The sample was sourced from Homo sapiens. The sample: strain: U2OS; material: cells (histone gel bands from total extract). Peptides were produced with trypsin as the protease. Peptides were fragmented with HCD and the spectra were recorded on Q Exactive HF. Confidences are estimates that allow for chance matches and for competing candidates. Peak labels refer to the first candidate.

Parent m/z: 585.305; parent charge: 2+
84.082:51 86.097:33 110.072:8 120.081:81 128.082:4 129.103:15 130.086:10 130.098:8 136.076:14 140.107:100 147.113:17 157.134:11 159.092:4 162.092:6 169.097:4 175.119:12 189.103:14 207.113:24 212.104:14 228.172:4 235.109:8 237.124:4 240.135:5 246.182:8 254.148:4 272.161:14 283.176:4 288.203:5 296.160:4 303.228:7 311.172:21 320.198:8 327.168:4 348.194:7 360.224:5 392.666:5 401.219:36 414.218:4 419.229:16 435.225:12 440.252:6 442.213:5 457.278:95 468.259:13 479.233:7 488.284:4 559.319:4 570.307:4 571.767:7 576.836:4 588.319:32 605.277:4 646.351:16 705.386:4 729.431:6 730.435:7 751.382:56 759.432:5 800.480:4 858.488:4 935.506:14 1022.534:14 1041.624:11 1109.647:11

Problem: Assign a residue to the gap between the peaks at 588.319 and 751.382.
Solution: The observed gap, 163.063, agrees with the residue mass of tyrosine (Y), 163.063.

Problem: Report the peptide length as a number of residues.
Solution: It has 9 residues.

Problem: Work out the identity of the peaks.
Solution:
147.11,y1
246.18,y2
360.22,y3
457.28,y4
588.32,y5
751.38,y6
935.51,y7
468.26,y7++
1022.53,y8
235.11,b2
419.23,b3
129.10,y1-H2O
130.09,y1-NH3
228.17,y2-H2O
440.25,y4-NH3
401.22,b3-H2O
207.11,a2
212.10,PN internal
254.15,SK[+56.0262]-H2O internal
272.16,SK[+56.0262] internal
311.17,PNV internal
320.20,K[+56.0262]Y-CO internal
348.19,K[+56.0262]Y internal
435.23,SK[+56.0262]Y internal
442.21,MPNV internal
479.23,K[+56.0262]YM internal
84.08,imm. K-NH3
120.08,imm. F
136.08,imm. Y

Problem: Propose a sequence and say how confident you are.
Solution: FSK[+56.0262]YMPNVK
Match confidence: 0.90